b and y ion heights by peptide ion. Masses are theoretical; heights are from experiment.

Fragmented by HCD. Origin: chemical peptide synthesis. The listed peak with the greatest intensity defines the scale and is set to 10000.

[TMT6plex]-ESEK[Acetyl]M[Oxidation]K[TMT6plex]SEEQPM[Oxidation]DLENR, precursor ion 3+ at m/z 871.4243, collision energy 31
531.289(10000) y4
289.162(7100) y2
861.935(5801) b10^2
797.905(3501) b9^2
359.213(2500) b1
175.119(2400) y1
890.404(2400) y7
733.384(2200) b8^2
575.287(2000) b3
1041.492(1801) b13^2
668.863(1200) b7^2
625.347(1000) b6^2
745.393(900) b4
860.922(800) y12^2
1018.462(800) y8
445.705(700) y7^2
646.315(700) y5
1162.556(700) b15^2
418.204(600) y3
892.428(600) b5
1019.493(600) y14^2
1147.505(500) y9
446.245(400) b2
1098.034(400) b14^2
1219.577(400) b16^2
1127.530(300) y16^2

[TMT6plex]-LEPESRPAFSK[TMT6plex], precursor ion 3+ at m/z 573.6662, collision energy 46
472.297(10000) b2
343.254(5601) b1
778.466(5098) y5
463.308(4299) y2
610.376(3999) y3
376.276(3000) y1
698.392(2600) b4
681.413(2300) y4
511.303(2100) y7^2
624.351(2100) y9^2
785.424(1200) b5
569.350(800) b3
555.311(500) b8^2
1247.695(500) y9
467.787(300) y6^2

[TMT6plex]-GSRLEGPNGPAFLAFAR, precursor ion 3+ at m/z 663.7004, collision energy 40
633.344(10000) b11^2
706.878(8301) b12^2
175.119(7202) y1
549.299(3701) b9^2
763.420(3601) b13^2
892.504(3601) y8
724.414(3301) y6
464.262(3101) y4
949.525(3101) y9
577.346(3000) y5
386.729(2600) b5^2
795.451(2600) y7
1217.643(2600) y12
798.938(2300) b14^2
265.666(2100) b3^2
597.825(2000) b10^2
1063.568(1700) y10
520.788(1600) b8^2
1160.621(1300) y11
393.224(1200) y3
907.991(1100) b16^2
246.156(1000) y2
415.240(800) b6^2
772.451(800) b5
1346.685(700) y13
1097.590(600) b9
374.224(500) b2
463.766(500) b7^2
829.473(500) b6
1040.569(500) b8
1459.769(500) y14
287.192(400) b1
1265.680(400) b11
446.756(300) y8^2
530.325(300) b3
872.473(300) b15^2
1412.748(300) b12
322.208(200) b4^2
580.814(200) y11^2
643.409(200) b4
926.526(200) b7
808.439(100) y15^2

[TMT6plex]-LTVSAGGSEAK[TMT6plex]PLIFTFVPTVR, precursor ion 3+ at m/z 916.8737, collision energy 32
730.430(10000) b11^2
1289.762(4500) y11
902.514(2500) b8
1203.683(2500) y21^2
892.040(2250) b14^2
1103.625(2250) y19^2
343.254(2000) b1
859.532(2000) y13^2
966.541(2000) y8
1139.167(2000) b18^2
835.498(1750) b13^2
472.288(1500) y4
175.119(1250) y1
444.302(1250) b2
543.370(1250) b3
1024.591(1250) y17^2
824.013(1000) y12^2
965.574(1000) b15^2
1016.098(1000) b16^2
1031.557(1000) b9
1089.632(1000) b17^2
1153.160(1000) y20^2
630.402(750) b4
701.440(750) b5
819.472(750) y7
1060.109(750) y18^2
1079.625(750) y9
718.425(500) y6
996.080(500) y16^2
1102.594(500) b10
1287.751(500) b21^2
571.356(250) y5
758.461(250) b6
778.956(250) b12^2
815.482(250) b7
924.053(250) y14^2

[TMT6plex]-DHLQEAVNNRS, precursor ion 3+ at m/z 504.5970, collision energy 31
482.256(10000) b2
362.203(7300) b4^2
426.724(6499) b5^2
789.385(6099) y7
595.340(5298) b3
490.237(4800) y4
660.342(4800) y6
462.243(4500) b6^2
589.305(4099) y5
917.444(2000) y8
298.174(1600) b3^2
241.632(1400) b2^2
345.197(1000) b1
459.225(700) y8^2
376.194(600) y3
723.399(500) b4
511.777(400) b7^2
515.767(300) y9^2
295.156(200) y5^2
330.675(200) y6^2
568.799(200) b8^2
852.441(200) b5
923.478(200) b6
262.151(100) y2